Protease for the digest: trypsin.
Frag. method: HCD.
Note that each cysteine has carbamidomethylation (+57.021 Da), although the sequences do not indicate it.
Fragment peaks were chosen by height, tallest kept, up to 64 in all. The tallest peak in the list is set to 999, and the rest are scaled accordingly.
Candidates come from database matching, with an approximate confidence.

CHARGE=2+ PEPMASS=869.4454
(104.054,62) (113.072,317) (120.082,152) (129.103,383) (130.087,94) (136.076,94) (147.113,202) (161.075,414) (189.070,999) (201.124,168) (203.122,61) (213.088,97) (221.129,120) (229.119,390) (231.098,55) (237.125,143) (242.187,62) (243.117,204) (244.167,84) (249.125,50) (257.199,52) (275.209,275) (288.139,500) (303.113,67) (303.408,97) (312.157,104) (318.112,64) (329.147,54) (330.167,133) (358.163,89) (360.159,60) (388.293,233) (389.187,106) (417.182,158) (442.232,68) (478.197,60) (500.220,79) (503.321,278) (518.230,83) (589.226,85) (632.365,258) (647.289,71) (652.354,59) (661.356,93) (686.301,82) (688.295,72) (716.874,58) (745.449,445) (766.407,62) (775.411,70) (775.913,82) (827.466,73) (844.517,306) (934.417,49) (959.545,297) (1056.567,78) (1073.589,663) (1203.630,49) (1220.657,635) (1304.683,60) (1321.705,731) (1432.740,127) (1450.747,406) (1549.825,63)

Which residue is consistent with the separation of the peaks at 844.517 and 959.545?
The residue mass of aspartate (D) is 115.027, which matches the gap of 115.028.

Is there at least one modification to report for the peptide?
None to report.

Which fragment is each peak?
immonium M (104.054), immonium F (120.082), y1-H2O+ (129.103), y1-NH3+ (130.087), y1+ (147.113), a2+ (161.075), b2+ (189.070), int(VE-CO) (201.124), int(ET-H2O) (213.088), int(TF-CO) (221.129), int(VE) (229.119), int(ET) (231.098), int(IK) (242.187), int(TF) (249.125), y2-H2O+ (257.199), y2+ (275.209), b3+ (288.139), int(VET-H2O) (312.157), int(NDV) (329.147), int(VET) (330.167), int(LED) (358.163), int(MVE) (360.159), y3+ (388.293), a4+ (389.187), b4+ (417.182), int(NDVL) (442.232), int(TFND) (478.197), b5-H2O+ (500.220), y4+ (503.321), b5+ (518.230), y5+ (632.365), b6-H2O+ (647.289), y11-H2O++ (652.354), y11++ (661.356), y12-H2O++ (716.874), y6+ (745.449), y13-H2O++ (766.407), y13++ (775.411), y13++ isotope (775.913), y7+ (844.517), y8+ (959.545), y9-NH3+ (1056.567), y9+ (1073.589), y10-NH3+ (1203.630), y10+ (1220.657), y11-NH3+ (1304.683), y11+ (1321.705), y12-H2O+ (1432.740), y12+ (1450.747), y13+ (1549.825)

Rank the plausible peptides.
GMVETFNDVLEDIKK (0.99)

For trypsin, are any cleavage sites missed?
1 found, after K14.

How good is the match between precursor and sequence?
Error +6.2 ppm vs. calculated m/z 869.4400.

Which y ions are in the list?
y1, y2, y3, y4, y5, y6, y7, y8, y9, y10, y11, y12 and y13.